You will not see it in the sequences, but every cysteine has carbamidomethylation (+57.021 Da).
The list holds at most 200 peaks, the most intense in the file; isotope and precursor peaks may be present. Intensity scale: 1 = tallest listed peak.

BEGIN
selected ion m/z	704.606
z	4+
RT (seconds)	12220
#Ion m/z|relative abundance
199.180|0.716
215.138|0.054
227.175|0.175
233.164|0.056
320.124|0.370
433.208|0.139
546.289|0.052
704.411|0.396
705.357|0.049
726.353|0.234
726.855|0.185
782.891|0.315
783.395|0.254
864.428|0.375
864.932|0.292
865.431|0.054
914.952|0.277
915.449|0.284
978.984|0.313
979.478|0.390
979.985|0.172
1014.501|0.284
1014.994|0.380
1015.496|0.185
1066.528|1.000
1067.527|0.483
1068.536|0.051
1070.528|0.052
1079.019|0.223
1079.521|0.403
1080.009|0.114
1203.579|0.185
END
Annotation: 1066.528: y9, 1203.579: y10, 726.353: y12²⁺, 782.891: y13²⁺, 864.428: y14²⁺, 914.952: y15²⁺, 978.984: y17²⁺, 1014.501: y18²⁺, 1079.019: y19²⁺, 227.175: b2, 546.289: b5, 199.180: a2, 215.138: internal-IT, 320.124: internal-GDF, 433.208: internal-IGDF, 726.855: y12²⁺ iso1, 783.395: y13²⁺ iso1, 864.932: y14²⁺ iso1, 865.431: y14²⁺ iso2, 915.449: y15²⁺ iso1, 979.478: y17²⁺ iso1, 979.985: y17²⁺ iso2, 1014.994: y18²⁺ iso1, 1015.496: y18²⁺ iso2, 1067.527: y9 iso1, 1068.536: y9 iso2, 1079.521: y19²⁺ iso1
Putative IDs: {"IIGDFIEAGATYITFHPEATQHIDR": "90%"}
Molecular formula: C128H191N33O39 | Intensity explained: 92% | From protein: Ribulose-phosphate 3-epimerase (rpe, Q88QS3) | Protein positions: 77-101 | Species: Pseudomonas putida | Observed mass: 2814.395 Da | Stretches of unproven order: G3-F5, G9-A10, T14-F15, P17-R25

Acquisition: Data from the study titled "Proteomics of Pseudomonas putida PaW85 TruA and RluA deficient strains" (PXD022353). Source species: Pseudomonas putida KT2440. Experimental condition: strain: PaW85 (KT2440 isogenic); material: whole cells; genotype: rluA deletion; medium: M9 glucose + casamino acids; time: mid-log phase. enzyme=trypsin. Spectra were acquired on LTQ Orbitrap XL.